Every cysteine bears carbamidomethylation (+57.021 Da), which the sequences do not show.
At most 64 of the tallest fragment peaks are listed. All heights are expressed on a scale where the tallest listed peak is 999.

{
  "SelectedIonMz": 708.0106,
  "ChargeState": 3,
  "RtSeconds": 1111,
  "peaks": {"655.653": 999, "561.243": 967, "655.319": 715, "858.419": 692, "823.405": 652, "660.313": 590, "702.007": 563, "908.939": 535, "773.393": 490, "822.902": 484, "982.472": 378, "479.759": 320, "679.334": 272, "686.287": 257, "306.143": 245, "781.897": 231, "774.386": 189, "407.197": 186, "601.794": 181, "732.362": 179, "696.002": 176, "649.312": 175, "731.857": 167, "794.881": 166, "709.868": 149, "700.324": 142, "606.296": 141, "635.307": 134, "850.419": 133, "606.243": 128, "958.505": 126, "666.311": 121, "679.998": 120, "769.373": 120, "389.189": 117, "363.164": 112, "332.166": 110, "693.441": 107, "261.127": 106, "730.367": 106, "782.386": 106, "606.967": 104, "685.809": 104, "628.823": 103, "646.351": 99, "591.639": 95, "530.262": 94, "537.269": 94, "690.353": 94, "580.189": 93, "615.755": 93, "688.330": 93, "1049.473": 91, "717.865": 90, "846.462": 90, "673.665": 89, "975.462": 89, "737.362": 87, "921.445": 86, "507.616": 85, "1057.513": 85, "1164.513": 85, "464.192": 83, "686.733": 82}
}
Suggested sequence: SAFTAGQKEEN[Deamidated]GKLVPCER (prob. 99%)
Modified residues: deamidation on N11
Molecular formula: C89H144N26O32S
Calculated mass: 2121.0161 Da
Precursor error: -2.9 ppm
Share of listed intensity explained: 68%
Residues the ladder does not order: S1-A2, G6-Q7, G12-K13, C17-R19
Peak identities:
mz,ion
306.14,b_3
389.19,b_4-H2O
407.20,b_4
464.19,y_3
479.76,y_8^2+
537.27,y_9^2+
561.24,y_4
601.79,y_10^2+
606.30,y_16^3+
655.32,y_17^3+
655.65,y_17^3+ isotope
660.31,y_5
666.31,y_11^2+
702.01,precursor-H2O^3+
730.37,y_12^2+
731.86,b_14^2+
732.36,b_14^2+ isotope
773.39,y_6
774.39,b_8-NH3
822.90,y_14^2+
823.41,y_14^2+ isotope
858.42,y_15^2+
908.94,y_16^2+
958.51,y_8
982.47,y_17^2+
1049.47,b_10
1164.51,b_11

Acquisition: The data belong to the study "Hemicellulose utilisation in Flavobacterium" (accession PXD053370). The sample analysed here came from Flavobacterium sp. F52. Conditions of this sample: strain: DSM2064 (UW101); material: whole cells; medium: minimal A medium with xyloglucan. The sample was digested using trypsin. The mass spectrometer used for acquisition was Orbitrap Fusion.